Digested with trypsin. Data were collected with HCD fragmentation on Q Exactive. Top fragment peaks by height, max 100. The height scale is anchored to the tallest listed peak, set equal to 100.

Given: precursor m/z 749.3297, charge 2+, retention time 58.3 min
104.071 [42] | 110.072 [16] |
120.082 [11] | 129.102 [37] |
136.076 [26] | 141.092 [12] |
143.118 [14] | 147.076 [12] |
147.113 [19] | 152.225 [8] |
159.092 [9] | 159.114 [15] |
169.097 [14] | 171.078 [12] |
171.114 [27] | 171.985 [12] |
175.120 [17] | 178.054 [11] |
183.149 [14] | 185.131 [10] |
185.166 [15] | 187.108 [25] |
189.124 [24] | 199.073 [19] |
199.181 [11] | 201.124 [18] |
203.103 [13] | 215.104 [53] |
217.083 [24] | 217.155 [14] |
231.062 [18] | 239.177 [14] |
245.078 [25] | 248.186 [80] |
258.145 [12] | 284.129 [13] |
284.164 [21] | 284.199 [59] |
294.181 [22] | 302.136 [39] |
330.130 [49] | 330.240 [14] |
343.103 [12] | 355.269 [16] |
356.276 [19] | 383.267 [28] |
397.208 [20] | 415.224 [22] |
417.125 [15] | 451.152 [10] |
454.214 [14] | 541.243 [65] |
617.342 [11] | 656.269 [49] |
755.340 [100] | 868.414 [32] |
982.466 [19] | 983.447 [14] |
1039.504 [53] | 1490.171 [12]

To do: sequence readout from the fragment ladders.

Precursor: m/z 749.3297; charge: 2+; neutral mass: 1496.645 Da.

y ions in order from the C-terminus, measured from water plus a proton (19.018):
y1 147.113: +128.095 = K
y2 294.181: +147.068 = F
y3 454.214: +160.033 = C(+57.02)
y4 541.243: +87.029 = S
y5 656.269: +115.026 = D
y6 755.340: +99.071 = V
y7 868.414: +113.074 = L/I
y8 982.466: +114.052 = N
How far from the last y ion to MH+? 515.19 = an open gap

b ladder (N-terminus first), start = proton (1.007):
b2 215.104: +214.097 = perhaps D + V (order unknown)
b3 330.130: +115.026 = D

Joining the ladders at b 330.130 and y 982.466: 186.06 = perhaps W, or A + D, or E + G (order unknown)

Partial sequence: {214.097}D{186.06}NLVDSC[+57.0215]FK. L stands for leucine or isoleucine, which have the same mass.

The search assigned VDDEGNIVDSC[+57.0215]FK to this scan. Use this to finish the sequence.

VD accounts for the 214.097 gap (calc. 214.095).
EG accounts for the 186.06 gap (calc. 186.064).
Total: 1496.645 Da calculated, 1496.645 Da from the precursor.

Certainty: secure, 99%
Explained peaks: immonium F at 120.08 | y1-H2O+ at 129.10 | y1+ at 147.11 | a2+ at 187.11 | b2+ at 215.10 | y2+ at 294.18 | a3+ at 302.14 | b3+ at 330.13 | int. DDEG at 417.13 | y3+ at 454.21 | y4+ at 541.24 | y5+ at 656.27 | y6+ at 755.34 | y7+ at 868.41 | y8+ at 982.47